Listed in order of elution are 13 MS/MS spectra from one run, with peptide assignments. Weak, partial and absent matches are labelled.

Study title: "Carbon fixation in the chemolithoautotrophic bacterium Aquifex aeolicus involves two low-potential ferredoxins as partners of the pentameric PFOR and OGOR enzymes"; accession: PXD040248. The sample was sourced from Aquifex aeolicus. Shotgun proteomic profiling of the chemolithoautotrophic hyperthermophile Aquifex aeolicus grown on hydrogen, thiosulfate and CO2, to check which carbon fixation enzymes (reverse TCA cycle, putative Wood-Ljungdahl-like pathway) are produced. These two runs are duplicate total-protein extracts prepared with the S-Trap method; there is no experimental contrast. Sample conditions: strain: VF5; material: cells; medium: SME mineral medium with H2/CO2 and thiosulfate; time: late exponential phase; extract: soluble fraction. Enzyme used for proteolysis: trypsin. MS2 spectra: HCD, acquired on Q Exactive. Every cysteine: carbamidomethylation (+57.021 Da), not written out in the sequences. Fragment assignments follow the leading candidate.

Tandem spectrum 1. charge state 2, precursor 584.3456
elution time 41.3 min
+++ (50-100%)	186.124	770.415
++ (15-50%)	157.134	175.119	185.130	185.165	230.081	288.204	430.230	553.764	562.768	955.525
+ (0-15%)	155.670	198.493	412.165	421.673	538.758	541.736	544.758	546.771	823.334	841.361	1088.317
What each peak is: 175.12 [y1], 288.20 [y2], 770.42 [y7], 955.53 [y9], 185.17 [a2]
Best candidate: VLGKPVGNDLR
Confidence in the match: fairly high
Error: -0.4 ppm
Share of listed intensity explained: 37%
Bond coverage: 4 of 10
Order not shown by the fragments: V1-L2, G3-K4, P5-D9

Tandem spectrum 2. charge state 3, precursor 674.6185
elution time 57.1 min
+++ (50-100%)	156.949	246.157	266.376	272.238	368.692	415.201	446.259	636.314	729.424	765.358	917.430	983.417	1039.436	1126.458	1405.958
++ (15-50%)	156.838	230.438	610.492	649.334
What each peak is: 246.16 [y2], 636.31 [y5], 765.36 [y6], 1039.44 [y8], 1126.46 [y9], 649.33 [b5], 368.69 [b6 2+], 983.42 [b8]
Best candidate: YREISSCSNCEDFQAR
Confidence in the match: fairly high
Error: -1.5 ppm
Share of listed intensity explained: 44%
Bond coverage: 7 of 15
Order not shown by the fragments: Y1-S5, N9-C10, D12-Q14, A15-R16

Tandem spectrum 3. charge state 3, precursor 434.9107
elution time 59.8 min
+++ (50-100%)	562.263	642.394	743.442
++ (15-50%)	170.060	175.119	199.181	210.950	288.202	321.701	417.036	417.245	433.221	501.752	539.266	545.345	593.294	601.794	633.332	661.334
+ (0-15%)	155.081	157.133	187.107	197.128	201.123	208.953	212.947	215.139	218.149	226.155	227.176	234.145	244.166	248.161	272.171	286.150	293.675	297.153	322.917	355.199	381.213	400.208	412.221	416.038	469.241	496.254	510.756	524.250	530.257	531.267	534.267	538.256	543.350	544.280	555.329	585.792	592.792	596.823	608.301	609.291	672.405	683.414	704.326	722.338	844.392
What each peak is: 175.12 [y1], 288.20 [y2], 417.25 [y3], 545.35 [y4], 642.39 [y5], 321.70 [y5 2+], 286.15 [b2], 433.22 [b3], 562.26 [b4], 661.33 [b5], 534.27 [a4], 633.33 [a5], 355.20 [internal PKE]
Best candidate: REFEVPKELR
Confidence in the match: high
Error: +0.8 ppm
Share of listed intensity explained: 40%
Bond coverage: 8 of 9
Order not shown by the fragments: R1-E2

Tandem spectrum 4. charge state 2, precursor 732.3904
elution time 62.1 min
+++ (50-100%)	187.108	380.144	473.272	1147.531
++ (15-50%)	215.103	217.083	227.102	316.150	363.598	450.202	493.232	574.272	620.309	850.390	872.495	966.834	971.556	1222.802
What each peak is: 473.27 [y5], 872.50 [y9], 971.56 [y10], 217.08 [b2], 380.14 [b3], 493.23 [b4]
Best candidate: TDYLVVGKDPGATK
Confidence in the match: fairly high
Error: -0.3 ppm
Share of listed intensity explained: 35%
Bond coverage: 5 of 13
Order not shown by the fragments: T1-D2, V6-D9, P10-K14

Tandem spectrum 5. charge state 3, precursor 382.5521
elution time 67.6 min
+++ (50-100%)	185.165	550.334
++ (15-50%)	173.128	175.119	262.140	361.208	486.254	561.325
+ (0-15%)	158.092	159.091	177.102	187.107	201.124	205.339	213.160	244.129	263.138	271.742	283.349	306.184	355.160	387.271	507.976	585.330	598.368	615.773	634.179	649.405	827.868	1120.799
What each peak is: 262.14 [y2], 361.21 [y3], 561.33 [y5], 244.13 [b2], 486.25 [b4], 585.33 [b5], 355.16 [b3-H2O]
Best candidate: DKELVSLVDK
Confidence in the match: high
Error: +0.5 ppm
Share of listed intensity explained: 31%
Bond coverage: 5 of 9
Order not shown by the fragments: D1-K2, E3-L4, S6-L7, D9-K10

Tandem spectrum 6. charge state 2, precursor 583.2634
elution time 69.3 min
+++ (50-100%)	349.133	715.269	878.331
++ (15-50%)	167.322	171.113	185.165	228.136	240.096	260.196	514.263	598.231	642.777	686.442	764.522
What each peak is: 715.27 [b6], 878.33 [b7], 349.13 [b6-H2O 2+]
Best candidate: HEAETM(ox)YLVG
Confidence in the match: low

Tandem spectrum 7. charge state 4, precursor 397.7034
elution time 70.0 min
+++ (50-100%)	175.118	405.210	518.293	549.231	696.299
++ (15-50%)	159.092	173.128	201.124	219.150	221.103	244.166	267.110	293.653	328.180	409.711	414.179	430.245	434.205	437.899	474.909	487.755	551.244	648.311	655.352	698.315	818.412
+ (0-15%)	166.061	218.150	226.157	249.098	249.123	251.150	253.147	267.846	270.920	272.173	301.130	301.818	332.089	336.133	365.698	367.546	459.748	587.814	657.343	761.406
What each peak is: 175.12 [y1], 405.21 [y3], 518.29 [y4], 655.35 [y5], 328.18 [y5 2+], 818.41 [y6], 409.71 [y6 2+], 487.76 [y8 2+], 587.81 [y10 2+], 437.90 [y11 3+], 414.18 [b3], 249.12 [a2]
Best candidate: FEHSLGVYHITER
Confidence in the match: high
Error: +0.2 ppm
Share of listed intensity explained: 35%
Bond coverage: 8 of 12
Order not shown by the fragments: F1-E2, S4-L5, G6-V7, T11-E12

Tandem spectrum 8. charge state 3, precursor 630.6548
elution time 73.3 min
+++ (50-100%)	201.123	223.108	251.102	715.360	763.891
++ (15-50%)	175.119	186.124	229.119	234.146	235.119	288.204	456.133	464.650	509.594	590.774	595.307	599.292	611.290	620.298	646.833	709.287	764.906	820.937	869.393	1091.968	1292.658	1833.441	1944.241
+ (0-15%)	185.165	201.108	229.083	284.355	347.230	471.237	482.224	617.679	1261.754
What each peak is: 234.15 [y2], 347.23 [y3], 1292.66 [y11], 646.83 [y11 2+], 715.36 [y12 2+], 763.89 [y13 2+], 509.59 [y13 3+], 251.10 [b2], 223.11 [a2], 201.12 [internal LS], 235.12 [internal PH]
Best candidate: SYIPHSEEETKEILSK
Confidence in the match: fairly high
Error: +0.4 ppm
Share of listed intensity explained: 55%
Bond coverage: 6 of 15
Order not shown by the fragments: S1-Y2, S6-I13, S15-K16

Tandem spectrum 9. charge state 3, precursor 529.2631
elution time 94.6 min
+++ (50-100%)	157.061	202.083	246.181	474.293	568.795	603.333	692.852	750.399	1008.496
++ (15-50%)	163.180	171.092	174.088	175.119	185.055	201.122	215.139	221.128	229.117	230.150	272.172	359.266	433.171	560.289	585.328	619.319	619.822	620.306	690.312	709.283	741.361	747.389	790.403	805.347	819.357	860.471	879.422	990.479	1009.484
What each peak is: 246.18 [y2], 359.27 [y3], 474.29 [y4], 603.33 [y5], 750.40 [y6], 1008.50 [y8], 568.80 [y9 2+], 619.32 [y10 2+], 692.85 [y11 2+], 202.08 [b2], 585.33 [y5-H2O], 990.48 [y8-H2O], 741.36 [y12-NH3 2+], 185.06 [b2-NH3], 433.17 [b4-NH3], 560.29 [b5-H2O], 690.31 [b6-NH3], 819.36 [b7-NH3], 174.09 [a2], 201.12 [internal DI-CO], 229.12 [internal DI], 230.15 [internal TK], 619.82 [y10 2+ isotope]
Best candidate: SNFTKEEFEDIVK
Confidence in the match: high
Error: +0.2 ppm
Share of listed intensity explained: 71%
Bond coverage: 9 of 12
Order not shown by the fragments: S1-N2, V12-K13

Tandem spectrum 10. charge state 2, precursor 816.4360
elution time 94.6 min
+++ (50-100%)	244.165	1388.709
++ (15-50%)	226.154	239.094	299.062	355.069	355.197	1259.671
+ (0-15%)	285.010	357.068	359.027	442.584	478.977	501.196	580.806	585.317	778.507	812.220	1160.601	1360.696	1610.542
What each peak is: 244.17 [y2], 1160.60 [b10], 580.81 [b10 2+], 1259.67 [b11], 1388.71 [b12], 355.20 [y3-H2O]
Best candidate: LIFEREDGLSVEPK
Confidence in the match: low

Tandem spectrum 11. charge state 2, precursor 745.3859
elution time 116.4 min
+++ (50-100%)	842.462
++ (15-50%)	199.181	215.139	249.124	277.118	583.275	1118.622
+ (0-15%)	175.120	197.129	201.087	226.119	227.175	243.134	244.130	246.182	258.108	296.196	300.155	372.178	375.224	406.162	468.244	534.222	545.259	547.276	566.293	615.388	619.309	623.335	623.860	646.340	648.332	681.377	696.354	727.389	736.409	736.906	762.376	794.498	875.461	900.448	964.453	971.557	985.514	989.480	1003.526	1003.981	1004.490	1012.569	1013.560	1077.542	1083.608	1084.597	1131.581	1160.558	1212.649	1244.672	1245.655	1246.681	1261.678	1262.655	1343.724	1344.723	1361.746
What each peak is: 375.22 [y3], 547.28 [y5], 646.34 [y6], 842.46 [y8], 1012.57 [y10], 1083.61 [y11], 1212.65 [y12], 277.12 [b2], 406.16 [b3], 534.22 [b5], 249.12 [a2], 258.11 [internal EAG], 296.20 [internal PVV], 468.24 [internal PVVGD], 583.28 [internal PVVGDD]
Best candidate: FEEAGIPVVGDDIK as its M+1 isotope
Confidence in the match: fairly high
Share of listed intensity explained: 40%
Bond coverage: 8 of 13
Order not shown by the fragments: F1-E2, P7-V8, G10-D11, D12-K14

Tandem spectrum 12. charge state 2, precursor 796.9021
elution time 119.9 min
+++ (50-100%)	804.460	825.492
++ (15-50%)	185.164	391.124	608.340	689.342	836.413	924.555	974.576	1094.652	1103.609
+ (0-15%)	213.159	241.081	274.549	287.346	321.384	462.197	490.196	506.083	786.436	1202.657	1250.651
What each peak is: 608.34 [y5], 804.46 [y7], 1103.61 [y10], 391.12 [b4], 490.20 [b5]
Best candidate: GGM(ox)EVEGIPVFNTVK
Confidence in the match: fairly high
Error: -1.2 ppm
Share of listed intensity explained: 37%
Bond coverage: 4 of 14
Order not shown by the fragments: G1-E4, E6-I8, P9-V10, F11-K15

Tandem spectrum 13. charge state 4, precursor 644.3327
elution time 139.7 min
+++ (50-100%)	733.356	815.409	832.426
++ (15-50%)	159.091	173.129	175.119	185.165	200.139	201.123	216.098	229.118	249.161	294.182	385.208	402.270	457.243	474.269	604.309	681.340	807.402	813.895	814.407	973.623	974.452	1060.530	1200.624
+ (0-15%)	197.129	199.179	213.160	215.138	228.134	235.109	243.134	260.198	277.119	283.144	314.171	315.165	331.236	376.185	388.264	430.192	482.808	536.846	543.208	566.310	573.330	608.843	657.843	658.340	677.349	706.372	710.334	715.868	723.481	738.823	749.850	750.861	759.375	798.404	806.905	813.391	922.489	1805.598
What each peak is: 294.18 [y2], 457.24 [y3], 604.31 [y4], 733.36 [y5], 832.43 [y6], 1060.53 [y8], 974.45 [b8], 1200.62 [b10], 657.84 [b11 2+], 815.41 [b14 2+], 814.41 [y6-H2O], 806.91 [b14-NH3 2+], 249.16 [a2], 315.17 [internal NLS], 376.19 [internal VEF], 430.19 [internal NLSD], 658.34 [b11 2+ isotope], 807.40 [b14-NH3 2+ isotope]
Best candidate: LYSSEHKELINLSDIVEFYFK
Confidence in the match: high
Error: -1.4 ppm
Share of listed intensity explained: 45%
Bond coverage: 10 of 20
Order not shown by the fragments: L1-E8, L12-S13, F20-K21